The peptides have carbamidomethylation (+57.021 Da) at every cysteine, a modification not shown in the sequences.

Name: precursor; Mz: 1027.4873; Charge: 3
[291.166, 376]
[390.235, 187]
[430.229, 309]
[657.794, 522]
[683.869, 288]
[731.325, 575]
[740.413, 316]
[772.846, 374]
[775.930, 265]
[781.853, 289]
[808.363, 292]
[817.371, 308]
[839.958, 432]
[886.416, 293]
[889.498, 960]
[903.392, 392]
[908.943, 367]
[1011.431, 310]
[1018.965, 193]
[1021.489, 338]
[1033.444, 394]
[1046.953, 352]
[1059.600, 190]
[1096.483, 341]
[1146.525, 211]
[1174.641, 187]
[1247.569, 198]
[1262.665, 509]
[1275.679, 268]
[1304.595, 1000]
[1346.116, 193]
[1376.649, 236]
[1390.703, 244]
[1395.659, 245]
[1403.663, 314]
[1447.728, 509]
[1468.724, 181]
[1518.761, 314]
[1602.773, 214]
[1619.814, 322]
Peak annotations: 291.166 = y3, 390.235 = y4, 657.794 = b11^2+, 731.325 = b12^2+, 772.846 = b13-18^2+, 781.853 = b13^2+, 808.363 = b14-18^2+, 817.371 = b14^2+, 886.416 = b7, 889.498 = y9, 903.392 = b16^2+, 1011.431 = b18^2+, 1021.489 = precursor-18^3+, 1046.953 = b19^2+, 1059.600 = y11, 1096.483 = b20^2+, 1275.679 = y13, 1346.116 = b25^2+, 1390.703 = y14, 1395.659 = b26^2+, 1447.728 = y15, 1518.761 = y16, 1602.773 = y17-17, 1619.814 = y17
Top candidate: RSFEQTHGENQFTAGDTDAVGTEVLVSGK - 90%
Monoisotopic mass: 3079.4483 Da
Share of listed intensity explained: 61%
Cleavages seen: 12 of 28
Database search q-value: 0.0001
Measured neutral mass: 3079.440 Da

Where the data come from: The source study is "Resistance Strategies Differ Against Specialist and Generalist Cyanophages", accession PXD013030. Sample details: organism: Synechococcus; treatment: cyanophage infection. The proteins had been digested by trypsin. Tandem mass spectra were obtained on Q Exactive by means of HCD fragmentation.